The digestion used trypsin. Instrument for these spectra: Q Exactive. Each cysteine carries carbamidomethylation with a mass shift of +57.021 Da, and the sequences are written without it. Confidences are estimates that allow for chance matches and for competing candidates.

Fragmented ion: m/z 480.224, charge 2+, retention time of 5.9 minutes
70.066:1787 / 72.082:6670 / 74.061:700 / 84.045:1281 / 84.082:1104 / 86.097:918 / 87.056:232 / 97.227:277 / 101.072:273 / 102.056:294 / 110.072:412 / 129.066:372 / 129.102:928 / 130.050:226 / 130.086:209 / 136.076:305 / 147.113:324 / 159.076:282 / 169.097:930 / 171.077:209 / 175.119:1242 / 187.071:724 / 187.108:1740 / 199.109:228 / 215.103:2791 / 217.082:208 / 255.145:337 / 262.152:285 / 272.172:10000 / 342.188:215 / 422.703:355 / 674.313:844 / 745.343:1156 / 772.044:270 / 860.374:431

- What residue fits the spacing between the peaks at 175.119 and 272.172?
  A difference of 97.053 is observed; it matches proline (P), residue mass 97.053.

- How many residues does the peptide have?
  The peptide is 9 residues long.

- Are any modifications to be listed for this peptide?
  No reportable modification.

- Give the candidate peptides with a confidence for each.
  VDAGETDPR
P(correct): 99%
Not ruled out: none

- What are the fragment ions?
  * 70.07 = imm P
* 72.08 = imm V
* 74.06 = imm T
* 84.05 = imm E-H2O
* 101.07 = internal AG-CO
* 102.06 = imm E
* 129.07 = internal AG
* 159.08 = internal DA-CO
* 175.12 = y1
* 187.07 = internal DA
* 187.11 = a2
* 215.10 = b2
* 217.08 = internal TD
* 255.15 = y2-NH3
* 272.17 = y2
* 674.31 = y6
* 745.34 = y7
* 860.37 = y8

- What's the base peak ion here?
  The identity of the m/z 272.172 peak is y2: the last 2 residues (PR), charge 1+.

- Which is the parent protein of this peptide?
  Lipoprotein (MXAN_0962, Q1DDQ0), residues 311 to 319.

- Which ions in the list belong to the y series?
  y1, y2, y6, y7 and y8.

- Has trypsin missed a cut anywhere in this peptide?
  It has none.